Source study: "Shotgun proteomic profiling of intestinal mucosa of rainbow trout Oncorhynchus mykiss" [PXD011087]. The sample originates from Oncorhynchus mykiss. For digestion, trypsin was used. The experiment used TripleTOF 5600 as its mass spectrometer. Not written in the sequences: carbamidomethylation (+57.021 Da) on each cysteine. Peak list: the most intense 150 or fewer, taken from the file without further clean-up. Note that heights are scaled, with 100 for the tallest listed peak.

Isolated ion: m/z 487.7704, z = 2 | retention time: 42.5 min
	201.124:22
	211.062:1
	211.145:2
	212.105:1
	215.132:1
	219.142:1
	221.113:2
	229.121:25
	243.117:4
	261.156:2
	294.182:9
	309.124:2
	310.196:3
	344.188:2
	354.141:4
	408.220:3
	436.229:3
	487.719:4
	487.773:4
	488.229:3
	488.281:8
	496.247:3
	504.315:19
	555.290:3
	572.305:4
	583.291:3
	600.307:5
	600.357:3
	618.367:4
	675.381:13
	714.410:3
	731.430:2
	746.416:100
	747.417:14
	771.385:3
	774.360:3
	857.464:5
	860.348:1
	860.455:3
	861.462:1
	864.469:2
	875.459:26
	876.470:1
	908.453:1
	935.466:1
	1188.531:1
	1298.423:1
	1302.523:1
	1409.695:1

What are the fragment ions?
ion	m/z
y2 +FK	294.18
y4 +PL	504.32
y5 +N	618.37
y6 +G	675.38
y7 +A	746.42
y8 +E	875.46
b2 +VE	229.12
y8-H2O	857.46
a2	201.12
int PL	211.15
y7 isotope	747.42
y8 isotope	876.47

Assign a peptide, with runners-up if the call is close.
* VEAGNPLFK [99%]

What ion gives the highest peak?
m/z 746.416 is identified as y7, representing the last 7 residues (AGNPLFK), charge 1+.